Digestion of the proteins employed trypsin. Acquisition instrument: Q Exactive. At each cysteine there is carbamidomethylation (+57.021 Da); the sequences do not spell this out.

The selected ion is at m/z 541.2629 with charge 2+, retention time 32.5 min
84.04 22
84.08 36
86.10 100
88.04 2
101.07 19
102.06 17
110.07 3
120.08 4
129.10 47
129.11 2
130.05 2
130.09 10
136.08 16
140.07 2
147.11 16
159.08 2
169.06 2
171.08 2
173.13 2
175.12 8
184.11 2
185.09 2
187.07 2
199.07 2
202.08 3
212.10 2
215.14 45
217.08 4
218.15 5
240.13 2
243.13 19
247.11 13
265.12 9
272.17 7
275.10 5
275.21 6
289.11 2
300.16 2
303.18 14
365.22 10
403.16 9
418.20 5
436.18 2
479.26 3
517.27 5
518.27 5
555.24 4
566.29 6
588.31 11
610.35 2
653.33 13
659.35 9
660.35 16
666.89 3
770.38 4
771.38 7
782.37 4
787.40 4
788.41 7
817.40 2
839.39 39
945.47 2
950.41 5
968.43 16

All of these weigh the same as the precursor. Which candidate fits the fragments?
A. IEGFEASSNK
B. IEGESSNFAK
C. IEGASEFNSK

Candidate B, IEGESSNFAK. Tally of matched b and y ions: 6 for A, 11 for B and 6 for C.

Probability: 0.99
Ions assigned:
147.11 → y1+
218.15 → y2+
365.22 → y3+
479.26 → y4+
566.29 → y5+
653.33 → y6+
782.37 → y7+
839.39 → y8+
968.43 → y9+
243.13 → b2+
300.16 → b3+
129.10 → y1-H2O+
130.09 → y1-NH3+
950.41 → y9-H2O+
215.14 → a2+
159.08 → internal-EG-CO
169.06 → internal-EG-H2O
187.07 → internal-EG
199.07 → internal-ES-H2O
202.08 → internal-SN
217.08 → internal-ES
289.11 → internal-SSN
436.18 → internal-SSNF
84.04 → immonium E-H2O
84.08 → immonium K-NH3
86.10 → immonium L/I
102.06 → immonium E
120.08 → immonium F